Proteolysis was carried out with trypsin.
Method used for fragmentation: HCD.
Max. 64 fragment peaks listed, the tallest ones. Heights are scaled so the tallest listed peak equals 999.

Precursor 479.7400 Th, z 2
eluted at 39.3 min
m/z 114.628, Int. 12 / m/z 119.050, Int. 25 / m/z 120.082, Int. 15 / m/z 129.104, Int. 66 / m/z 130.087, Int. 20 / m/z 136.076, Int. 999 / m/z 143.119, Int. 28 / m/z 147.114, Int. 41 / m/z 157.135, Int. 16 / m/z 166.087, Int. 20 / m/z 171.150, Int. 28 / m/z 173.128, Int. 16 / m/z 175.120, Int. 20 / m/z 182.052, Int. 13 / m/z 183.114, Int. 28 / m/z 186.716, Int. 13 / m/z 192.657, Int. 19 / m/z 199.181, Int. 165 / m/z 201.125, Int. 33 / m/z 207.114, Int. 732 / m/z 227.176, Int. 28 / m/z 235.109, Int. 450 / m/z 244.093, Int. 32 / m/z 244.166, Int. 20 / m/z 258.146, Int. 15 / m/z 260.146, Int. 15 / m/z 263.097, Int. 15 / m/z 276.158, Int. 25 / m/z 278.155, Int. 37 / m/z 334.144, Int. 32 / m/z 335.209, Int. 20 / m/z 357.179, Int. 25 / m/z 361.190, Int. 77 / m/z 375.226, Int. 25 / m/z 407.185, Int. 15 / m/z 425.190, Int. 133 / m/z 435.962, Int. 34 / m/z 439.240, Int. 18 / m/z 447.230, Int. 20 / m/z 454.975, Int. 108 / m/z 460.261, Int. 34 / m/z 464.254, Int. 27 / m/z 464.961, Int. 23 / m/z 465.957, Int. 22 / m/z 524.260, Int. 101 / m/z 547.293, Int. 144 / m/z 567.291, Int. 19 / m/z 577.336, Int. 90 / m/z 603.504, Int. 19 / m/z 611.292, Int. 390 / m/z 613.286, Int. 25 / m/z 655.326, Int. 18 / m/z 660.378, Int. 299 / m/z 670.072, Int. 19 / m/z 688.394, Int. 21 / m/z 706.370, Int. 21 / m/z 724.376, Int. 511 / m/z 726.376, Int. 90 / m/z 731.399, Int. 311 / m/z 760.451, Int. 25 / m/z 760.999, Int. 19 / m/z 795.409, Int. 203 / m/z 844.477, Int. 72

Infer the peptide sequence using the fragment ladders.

Precursor m/z = 479.7400, charge = 2+, neutral mass = 957.465 Da.

y series, read from the C-terminus, starting from water plus a proton (19.018):
y1 147.114: +128.096 = K
y2 278.155: +131.041 = M
y3 425.190: +147.035 = M(+15.99)
y4 524.260: +99.070 = V
y5 611.292: +87.032 = S
y6 724.376: +113.084 = L/I
y7 795.409: +71.033 = A
Last y ion to whole peptide (MH+): 163.06 = Y

The matching peptide is YALSVM(ox)MK; 957.466 Da is its calculated mass. The masses do not tell L from I, so that choice is not read from the ladders.

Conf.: 0.90
Fragment ions:
136.076 immonium Y
207.114 a2
724.376 y6
235.109 b2
611.292 y5
660.378 y6-CH4SO
795.409 y7
547.293 y5-CH4SO
425.190 y3
524.260 y4
361.190 y3-CH4SO
129.104 y1-H2O
147.114 y1
278.155 y2
460.261 y4-CH4SO
201.125 int(LS)
334.144 int(SVM(ox))
183.114 int(LS-H2O)
706.370 y6-H2O
447.230 int(LSVM(ox))
130.087 y1-NH3
173.128 int(LS-CO)
260.146 y2-H2O